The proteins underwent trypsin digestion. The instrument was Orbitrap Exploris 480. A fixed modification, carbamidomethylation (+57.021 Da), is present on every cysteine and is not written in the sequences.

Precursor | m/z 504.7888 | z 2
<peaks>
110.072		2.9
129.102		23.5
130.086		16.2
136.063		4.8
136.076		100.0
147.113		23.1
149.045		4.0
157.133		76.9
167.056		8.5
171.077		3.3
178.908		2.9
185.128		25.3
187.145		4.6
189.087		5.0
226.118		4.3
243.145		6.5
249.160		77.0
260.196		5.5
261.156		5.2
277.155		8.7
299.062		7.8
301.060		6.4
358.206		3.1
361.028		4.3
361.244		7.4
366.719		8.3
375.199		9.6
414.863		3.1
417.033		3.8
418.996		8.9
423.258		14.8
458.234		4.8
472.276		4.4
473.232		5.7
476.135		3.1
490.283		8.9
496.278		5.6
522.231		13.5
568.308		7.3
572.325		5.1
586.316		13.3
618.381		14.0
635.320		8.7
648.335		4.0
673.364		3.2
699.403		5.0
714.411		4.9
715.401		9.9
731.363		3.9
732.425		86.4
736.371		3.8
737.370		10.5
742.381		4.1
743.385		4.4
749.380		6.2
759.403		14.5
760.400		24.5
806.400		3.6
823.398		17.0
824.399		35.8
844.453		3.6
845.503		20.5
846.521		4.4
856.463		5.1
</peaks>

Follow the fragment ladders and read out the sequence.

The precursor at m/z 504.7888, charge 2+, has a neutral mass of 1007.563 Da.

y series (read from the C-terminus; start 19.018, water plus a proton):
y1 147.113: +128.095 = K
y2 260.196: +113.083 = L/I
y3 361.244: +101.048 = T
y4 490.283: +129.039 = E
y5 618.381: +128.098 = K
y6 732.425: +114.044 = N
y7 845.503: +113.078 = L/I
The gap from the last y ion to the whole peptide (MH+) is 163.07, which corresponds to Y

b series | from N-terminus | start H+ (1.007):
b2 277.155: +276.148 = a gap, perhaps L/I + Y
b ion 648.335: +371.180 = residues not identified by this step
b ion 749.380: +101.045 = T
How far from the last b ion to MH+ minus water? 241.18 = a gap, perhaps K + L/I

Calculated mass 1007.565 Da; matched peptide YINKETLK. The steps do not tell L from I, so the letters chosen there are not shown by the ladders.

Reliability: high, 99%
Peaks accounted for:
136.076: Y immonium
732.425: y6
249.160: a2
129.102: y1-H2O
147.113: y1
845.503: y7
130.086: y1-NH3
423.258: y7^2+
618.381: y5
715.401: y6-NH3
375.199: b6^2+
490.283: y4
277.155: b2
366.719: y6^2+
361.244: y3
243.145: int. NK
749.380: b6
473.232: int. NKET
496.278: precursor-NH3^2+
260.196: y2
714.411: y6-H2O
472.276: y4-H2O
648.335: b5
731.363: b6-H2O
844.453: b7-H2O
358.206: y6-NH3^2+